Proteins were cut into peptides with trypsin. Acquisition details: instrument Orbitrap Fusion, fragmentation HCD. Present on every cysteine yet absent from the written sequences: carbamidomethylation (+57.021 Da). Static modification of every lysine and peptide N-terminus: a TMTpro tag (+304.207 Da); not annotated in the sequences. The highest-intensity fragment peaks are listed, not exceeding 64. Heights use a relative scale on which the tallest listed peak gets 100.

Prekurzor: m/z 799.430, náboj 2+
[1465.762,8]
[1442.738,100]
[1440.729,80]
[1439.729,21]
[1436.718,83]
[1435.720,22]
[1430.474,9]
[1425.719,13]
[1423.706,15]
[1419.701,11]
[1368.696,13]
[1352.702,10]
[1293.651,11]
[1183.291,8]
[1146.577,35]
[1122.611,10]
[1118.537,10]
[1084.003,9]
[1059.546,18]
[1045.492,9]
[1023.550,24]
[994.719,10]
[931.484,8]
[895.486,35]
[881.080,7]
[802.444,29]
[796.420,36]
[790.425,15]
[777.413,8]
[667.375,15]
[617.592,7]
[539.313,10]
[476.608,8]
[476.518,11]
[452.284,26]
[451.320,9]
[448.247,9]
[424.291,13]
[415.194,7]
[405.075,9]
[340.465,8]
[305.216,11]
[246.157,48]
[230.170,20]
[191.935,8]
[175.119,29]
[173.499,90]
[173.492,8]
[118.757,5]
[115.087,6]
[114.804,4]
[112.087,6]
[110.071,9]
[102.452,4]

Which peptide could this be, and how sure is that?
FSQEVQVTEAR
Conf.: 99%

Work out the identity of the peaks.
y1 175.119; y2 246.157; y7 802.444; y8 931.484; y9 1059.546; y10 1146.577; b1 452.284; b2 539.313; b3 667.375; b4 796.420; b5 895.486; b6 1023.550; b7 1122.611; b9 1352.702; a1 424.291; p-H2O(2+) 790.425; immonium R-NH3 112.087; whole tag 305.216

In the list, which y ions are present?
y1, y2, y7, y8, y9 and y10.

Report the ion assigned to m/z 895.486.
m/z 895.486 is due to b5, that is, the first 5 residues (FSQEV), charge 1+.